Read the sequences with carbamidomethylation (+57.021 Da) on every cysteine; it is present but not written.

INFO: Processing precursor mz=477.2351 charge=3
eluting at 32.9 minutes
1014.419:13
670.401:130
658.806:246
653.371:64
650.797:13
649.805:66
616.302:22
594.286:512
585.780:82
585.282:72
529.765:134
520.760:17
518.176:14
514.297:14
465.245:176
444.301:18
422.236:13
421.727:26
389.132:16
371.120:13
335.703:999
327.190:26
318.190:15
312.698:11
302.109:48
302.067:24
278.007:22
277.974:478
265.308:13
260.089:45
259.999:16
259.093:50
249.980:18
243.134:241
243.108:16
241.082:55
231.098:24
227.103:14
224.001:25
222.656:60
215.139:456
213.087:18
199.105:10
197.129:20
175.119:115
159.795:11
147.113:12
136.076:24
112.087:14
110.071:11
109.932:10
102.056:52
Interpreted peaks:
175.119 → y1 +R
444.301 → y3 +LR
222.656 → y3^2
670.401 → y5 +PE
335.703 → y5^2
421.727 → y7^2 +GD
465.245 → y8^2 +S
529.765 → y9^2 +E
594.286 → y10^2 +E
658.806 → y11^2 +E
243.134 → b2 +LE
653.371 → y5-NH3
327.190 → y5-NH3^2
520.760 → y9-H2O^2
585.282 → y10-H2O^2
585.780 → y10-NH3^2
649.805 → y11-H2O^2
215.139 → a2
213.087 → internal-DP
227.103 → internal-PE
231.098 → internal-EE-CO
241.082 → internal-EE-H2O
259.093 → internal-EE
260.089 → internal-SGD
389.132 → internal-ESGD
102.056 → imm E
112.087 → imm R-NH3
Top candidate: LEEESGDPELRR
Assignment confidence: 99%
Mods: none
Chemical formula: C58H96N18O24
Calculated monoisotopic mass: 1428.6845 Da
Precursor mass error: -0.7 ppm
Matched intensity: 81%
Backbone bonds with an ion: 8 of 11

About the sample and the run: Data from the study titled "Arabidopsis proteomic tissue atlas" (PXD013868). This one is from Arabidopsis thaliana. Conditions of this sample: strain: Columbia-0; genotype: wild type. The digestion used trypsin. Tandem mass spectra were obtained on Q Exactive HF by means of HCD fragmentation.